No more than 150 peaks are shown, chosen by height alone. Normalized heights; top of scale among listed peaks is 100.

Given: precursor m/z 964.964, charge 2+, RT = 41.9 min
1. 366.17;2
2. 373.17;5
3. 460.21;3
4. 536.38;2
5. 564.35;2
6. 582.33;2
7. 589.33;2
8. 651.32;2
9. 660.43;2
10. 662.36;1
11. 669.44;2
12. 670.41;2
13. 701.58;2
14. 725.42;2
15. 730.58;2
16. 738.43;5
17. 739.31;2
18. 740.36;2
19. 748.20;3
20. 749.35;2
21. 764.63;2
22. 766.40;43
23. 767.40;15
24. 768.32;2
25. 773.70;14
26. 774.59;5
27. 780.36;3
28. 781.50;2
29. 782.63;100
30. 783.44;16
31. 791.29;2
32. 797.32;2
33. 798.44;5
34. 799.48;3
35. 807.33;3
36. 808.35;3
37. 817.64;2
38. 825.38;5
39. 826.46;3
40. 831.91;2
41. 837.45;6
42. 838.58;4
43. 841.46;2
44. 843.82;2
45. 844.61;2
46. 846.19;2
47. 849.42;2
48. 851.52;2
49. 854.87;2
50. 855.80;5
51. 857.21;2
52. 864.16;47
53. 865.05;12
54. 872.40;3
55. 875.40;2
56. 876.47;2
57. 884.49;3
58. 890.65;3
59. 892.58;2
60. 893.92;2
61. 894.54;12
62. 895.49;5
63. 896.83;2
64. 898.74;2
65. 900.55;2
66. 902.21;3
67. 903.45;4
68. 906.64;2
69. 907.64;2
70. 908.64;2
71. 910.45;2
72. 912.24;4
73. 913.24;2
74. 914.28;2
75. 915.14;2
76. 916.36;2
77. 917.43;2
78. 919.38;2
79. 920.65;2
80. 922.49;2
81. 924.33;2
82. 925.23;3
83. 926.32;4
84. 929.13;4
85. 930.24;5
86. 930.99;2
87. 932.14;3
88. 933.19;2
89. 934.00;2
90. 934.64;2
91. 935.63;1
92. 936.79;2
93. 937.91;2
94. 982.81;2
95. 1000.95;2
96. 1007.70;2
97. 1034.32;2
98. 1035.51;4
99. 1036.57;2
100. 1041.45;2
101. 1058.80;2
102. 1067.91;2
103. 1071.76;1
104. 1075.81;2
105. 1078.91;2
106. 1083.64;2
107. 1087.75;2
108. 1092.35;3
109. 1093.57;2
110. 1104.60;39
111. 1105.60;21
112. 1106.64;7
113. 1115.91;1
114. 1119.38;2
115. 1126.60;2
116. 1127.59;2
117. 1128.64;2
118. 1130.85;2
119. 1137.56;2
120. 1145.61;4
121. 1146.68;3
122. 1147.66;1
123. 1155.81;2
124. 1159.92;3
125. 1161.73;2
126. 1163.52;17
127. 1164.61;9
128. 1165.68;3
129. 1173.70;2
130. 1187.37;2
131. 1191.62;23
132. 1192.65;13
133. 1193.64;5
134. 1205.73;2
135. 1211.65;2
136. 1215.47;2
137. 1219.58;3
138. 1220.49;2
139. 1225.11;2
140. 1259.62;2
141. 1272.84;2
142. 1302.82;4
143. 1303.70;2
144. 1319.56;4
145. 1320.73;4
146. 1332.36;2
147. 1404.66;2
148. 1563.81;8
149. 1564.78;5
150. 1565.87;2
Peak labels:
- b6, 738.43
- b6 13C, 739.31
- y8, 766.40
- y8 13C, 767.40
- y16-18^2+, 773.70
- y16^2+, 782.63
- b7-18, 807.33
- b7-17, 808.35
- b7, 825.38
- b7 13C, 826.46
- y9, 837.45
- y9 13C, 838.58
- y17^2+, 864.16
- y10, 894.54
- y10 13C, 895.49
- b9, 1035.51
- b9 13C, 1036.57
- y12, 1104.60
- y12 13C, 1105.60
- b11-18, 1145.61
- b11, 1163.52
- b11 13C, 1164.61
- y13, 1191.62
- y13 13C, 1192.65
- y16, 1563.81
- y16 13C, 1564.78
ID: MAYPFQSPLGAPSGSFSGK
ID confidence: 0.99
Elemental formula: C88H129N21O26S | Cleavages seen: 7 of 18 | Protein: Prospero homeobox protein 1 (PROX1, Q92786) | Residues: 489-507 | Measured neutral mass: 1927.913 Da | Termini: one end was not made by the enzyme

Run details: Sample: Homo sapiens. Recorded for this sample: strain: HEK293 Flp-In T-REx; material: cells; genotype: tetracycline-inducible BirA*-glucocorticoid receptor (wild type GR); treatment: vehicle (ethanol); time: 2 h; temperature: 37 °C (no heat shock); extract: SUMO2/3 immunoprecipitation. The proteins had been digested by trypsin. Acquired on LTQ Orbitrap Elite with CID. Fragment masses are of low resolution, good to about 0.5 m/z.